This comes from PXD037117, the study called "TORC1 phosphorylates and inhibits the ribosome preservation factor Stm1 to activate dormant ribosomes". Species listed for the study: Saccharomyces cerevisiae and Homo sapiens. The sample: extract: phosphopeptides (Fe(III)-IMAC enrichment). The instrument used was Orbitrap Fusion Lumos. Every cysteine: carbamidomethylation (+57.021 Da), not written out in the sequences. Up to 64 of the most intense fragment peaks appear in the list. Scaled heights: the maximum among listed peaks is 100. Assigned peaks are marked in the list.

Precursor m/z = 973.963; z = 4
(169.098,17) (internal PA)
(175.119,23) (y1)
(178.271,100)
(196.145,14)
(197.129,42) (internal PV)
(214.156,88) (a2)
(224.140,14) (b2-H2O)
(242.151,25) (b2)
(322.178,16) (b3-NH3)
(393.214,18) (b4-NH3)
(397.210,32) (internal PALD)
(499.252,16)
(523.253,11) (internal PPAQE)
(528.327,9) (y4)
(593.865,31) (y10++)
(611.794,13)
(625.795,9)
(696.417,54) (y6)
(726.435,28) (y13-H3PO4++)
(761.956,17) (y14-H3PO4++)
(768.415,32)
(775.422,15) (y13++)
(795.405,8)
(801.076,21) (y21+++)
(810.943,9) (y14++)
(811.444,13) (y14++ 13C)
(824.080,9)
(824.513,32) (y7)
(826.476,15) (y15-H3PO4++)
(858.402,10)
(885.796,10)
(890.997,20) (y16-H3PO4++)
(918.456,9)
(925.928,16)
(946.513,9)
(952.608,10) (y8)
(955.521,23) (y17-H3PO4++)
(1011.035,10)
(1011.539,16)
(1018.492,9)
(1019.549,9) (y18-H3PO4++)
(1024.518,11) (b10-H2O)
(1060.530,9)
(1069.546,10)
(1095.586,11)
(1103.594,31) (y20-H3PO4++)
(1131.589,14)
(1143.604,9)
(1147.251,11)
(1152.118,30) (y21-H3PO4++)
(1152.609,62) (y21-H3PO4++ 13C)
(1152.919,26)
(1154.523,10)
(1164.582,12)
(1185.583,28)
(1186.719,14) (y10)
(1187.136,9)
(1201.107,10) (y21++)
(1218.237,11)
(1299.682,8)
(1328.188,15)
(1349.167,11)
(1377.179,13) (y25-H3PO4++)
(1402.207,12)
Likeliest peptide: QLPALDGSLM(ox)GPES(ph)PPAQEEEAPVS(ph)PHKKPAPQKR
Probability: 90%
Other possibilities: QLPALDGS(ph)LM(ox)GPESPPAQEEEAPVS(ph)PHKKPAPQKR (prob. 10%)
Molecular formula: C162H264N46O59P2S
Theoretical neutral mass: 3891.8268 Da
Matched intensity: 61%
Measured neutral mass: 3891.823 Da
Order not shown by the fragments: Q1-L2, P3-S14, P15-E21, P23-S25, P26-H27, P30-A31, P32-K34